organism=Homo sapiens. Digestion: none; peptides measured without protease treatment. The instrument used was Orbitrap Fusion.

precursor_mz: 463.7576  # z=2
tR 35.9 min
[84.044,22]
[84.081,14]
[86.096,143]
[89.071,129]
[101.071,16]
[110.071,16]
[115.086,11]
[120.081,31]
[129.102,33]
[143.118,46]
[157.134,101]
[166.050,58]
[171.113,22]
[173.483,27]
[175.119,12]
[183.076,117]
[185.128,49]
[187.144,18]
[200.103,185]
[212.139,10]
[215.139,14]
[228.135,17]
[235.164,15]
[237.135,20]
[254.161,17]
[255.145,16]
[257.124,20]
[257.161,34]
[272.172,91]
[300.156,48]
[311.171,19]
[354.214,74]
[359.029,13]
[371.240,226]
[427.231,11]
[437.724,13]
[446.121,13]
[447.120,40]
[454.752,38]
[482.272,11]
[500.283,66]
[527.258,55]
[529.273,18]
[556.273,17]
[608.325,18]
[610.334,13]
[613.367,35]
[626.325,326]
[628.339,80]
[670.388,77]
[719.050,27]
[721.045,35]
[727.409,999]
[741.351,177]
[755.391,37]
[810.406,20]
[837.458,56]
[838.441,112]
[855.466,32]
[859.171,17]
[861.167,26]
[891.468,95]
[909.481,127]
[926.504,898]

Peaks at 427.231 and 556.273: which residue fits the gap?
gap=129.042; residue=glutamate (E); residue mass=129.043

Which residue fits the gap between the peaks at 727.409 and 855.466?
The spacing of 128.057 matches glutamine (Q), whose residue mass is 128.059.

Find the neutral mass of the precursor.
With 1.00728 as the proton mass, (m/z − 1.00728) × 2 = 925.501 Da.

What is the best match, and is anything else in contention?
AQGGLEPRV [99%]

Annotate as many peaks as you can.
mz,ion
84.044,E-H2O immonium
86.096,L/I immonium
101.071,Q immonium
143.118,internal-GL-CO
171.113,internal-GL
183.076,b2-NH3
200.103,b2
228.135,internal-GGL
254.161,internal-PR
257.124,b3
257.161,y2-NH3
300.156,internal-GLE
354.214,y3-NH3
371.240,y3
427.231,b5
454.752,p-H2O^2
482.272,y4-H2O
500.283,y4
556.273,b6
613.367,y5
670.388,y6
727.409,y7
837.458,y8-H2O
838.441,y8-NH3
855.466,y8
926.504,p

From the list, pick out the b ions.
b2, b3, b5 and b6.

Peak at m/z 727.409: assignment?
m/z 727.409 is due to y7, that is, the last 7 residues (GGLEPRV), charge 1+.